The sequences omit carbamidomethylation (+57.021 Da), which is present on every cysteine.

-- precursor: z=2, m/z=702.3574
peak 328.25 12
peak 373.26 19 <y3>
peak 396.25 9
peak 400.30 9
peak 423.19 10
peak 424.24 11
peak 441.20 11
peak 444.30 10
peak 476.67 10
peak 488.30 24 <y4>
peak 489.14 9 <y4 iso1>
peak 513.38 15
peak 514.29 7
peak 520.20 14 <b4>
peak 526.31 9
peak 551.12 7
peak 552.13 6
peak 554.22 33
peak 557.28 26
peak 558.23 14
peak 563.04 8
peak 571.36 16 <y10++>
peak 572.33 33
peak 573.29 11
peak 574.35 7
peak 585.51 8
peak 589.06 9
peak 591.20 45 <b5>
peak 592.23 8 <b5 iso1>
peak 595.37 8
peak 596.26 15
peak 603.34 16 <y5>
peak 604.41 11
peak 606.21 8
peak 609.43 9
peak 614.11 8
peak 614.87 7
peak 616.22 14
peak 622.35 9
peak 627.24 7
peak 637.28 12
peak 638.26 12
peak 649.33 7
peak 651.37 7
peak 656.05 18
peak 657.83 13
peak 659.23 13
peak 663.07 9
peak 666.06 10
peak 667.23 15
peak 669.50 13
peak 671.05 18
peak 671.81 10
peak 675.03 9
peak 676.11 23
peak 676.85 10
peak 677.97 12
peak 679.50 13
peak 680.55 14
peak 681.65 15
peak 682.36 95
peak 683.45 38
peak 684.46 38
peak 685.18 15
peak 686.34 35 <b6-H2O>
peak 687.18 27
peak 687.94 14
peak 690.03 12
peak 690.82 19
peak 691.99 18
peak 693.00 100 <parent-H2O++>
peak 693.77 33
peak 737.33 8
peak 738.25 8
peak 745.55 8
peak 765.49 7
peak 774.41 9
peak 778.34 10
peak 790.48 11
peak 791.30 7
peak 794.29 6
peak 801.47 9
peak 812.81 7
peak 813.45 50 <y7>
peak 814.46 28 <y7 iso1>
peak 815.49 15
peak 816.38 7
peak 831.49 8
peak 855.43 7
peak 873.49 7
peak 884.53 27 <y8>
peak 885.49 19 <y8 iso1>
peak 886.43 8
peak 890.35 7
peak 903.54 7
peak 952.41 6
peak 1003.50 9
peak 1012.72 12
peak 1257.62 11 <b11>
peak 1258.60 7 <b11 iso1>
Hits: {"FDEQALPN(+0.98)DLIK": "95%"}
PTMs: deamidation on N8; Monoisotopic mass: 1402.6980 Da; Mass error: +1.6 ppm; Measured neutral mass: 1402.700 Da

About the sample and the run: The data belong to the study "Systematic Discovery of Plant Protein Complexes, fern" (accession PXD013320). Species of origin: Ceratopteris richardii. Recorded for this sample: run type: fraction series; material: frond extract; extract: native extract, size exclusion chromatography. Protease used: trypsin. Recorded on Orbitrap Fusion. Low-resolution MS/MS; allow 0.5 m/z on fragment masses.